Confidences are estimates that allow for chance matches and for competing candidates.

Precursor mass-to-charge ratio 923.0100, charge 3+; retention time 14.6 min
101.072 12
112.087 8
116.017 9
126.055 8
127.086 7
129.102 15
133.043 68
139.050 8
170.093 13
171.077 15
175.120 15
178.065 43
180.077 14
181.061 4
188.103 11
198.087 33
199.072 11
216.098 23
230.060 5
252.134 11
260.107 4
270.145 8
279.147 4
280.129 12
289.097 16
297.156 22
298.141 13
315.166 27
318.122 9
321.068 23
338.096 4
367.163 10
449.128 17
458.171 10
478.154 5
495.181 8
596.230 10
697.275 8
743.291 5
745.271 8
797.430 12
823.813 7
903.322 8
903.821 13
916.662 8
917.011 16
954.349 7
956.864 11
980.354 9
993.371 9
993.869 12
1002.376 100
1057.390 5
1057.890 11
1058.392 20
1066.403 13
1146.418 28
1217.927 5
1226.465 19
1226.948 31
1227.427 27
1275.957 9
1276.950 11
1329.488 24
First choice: QSVC[+57.0215]C[+57.0215]QPTC[+57.0215]C[+57.0215]RPSC[+57.0215]C[+57.0215]QTTC[+57.0215]C[+57.0215]R isolated at M+1 [probable]
Modifications: carbamidomethylation on C4, carbamidomethylation on C5, carbamidomethylation on C9, carbamidomethylation on C10, carbamidomethylation on C14, carbamidomethylation on C15, carbamidomethylation on C19 and carbamidomethylation on C20
Calculated monoisotopic mass: 2765.0147 Da
Matched intensity: 67%
Backbone bonds with an ion: 12 of 20
Protein's organism: Homo sapiens
Fragment assignments: a1 = 101.072; Imm-R-17 = 112.087; Imm-C(cam) = 133.043; y1 = 175.120; a2 = 188.103; b2-18 = 198.087; b2-17 = 199.072; b2 = 216.098; internal-VC[+57.0215] = 260.107; internal-C[+57.0215]Q = 289.097; b3-18 = 297.156; b3-17 = 298.141; b3 = 315.166; y2-17 = 318.122; internal-C[+57.0215]C[+57.0215] = 321.068; internal-C[+57.0215]C[+57.0215]Q = 449.128; b4-17 = 458.171; y3-17 = 478.154; y3 = 495.181; y4 = 596.230; y5 = 697.275; y11^2 = 743.291; b6-18 = 745.271; y13^2 = 903.322; y13^2 iso1 = 903.821; p-18^3 = 916.662; p-17^3 = 917.011; y15-18^2 = 993.371; y15-17^2 = 993.869; y15^2 = 1002.376; y16-18^2 = 1057.390; y16-17^2 = 1057.890; y16-17^2 iso1 = 1058.392; y16^2 = 1066.403; y17^2 = 1146.418; y18-17^2 = 1217.927; y19^2 = 1275.957; y10 = 1329.488

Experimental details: The sample analysed here came from Homo sapiens. Experimental condition: material: peripheral blood mononuclear cells; treatment: inflammatory stimulation; extract: nuclear proteins; method: Q Exactive LC-MS/MS. Fragmentation was carried out by HCD.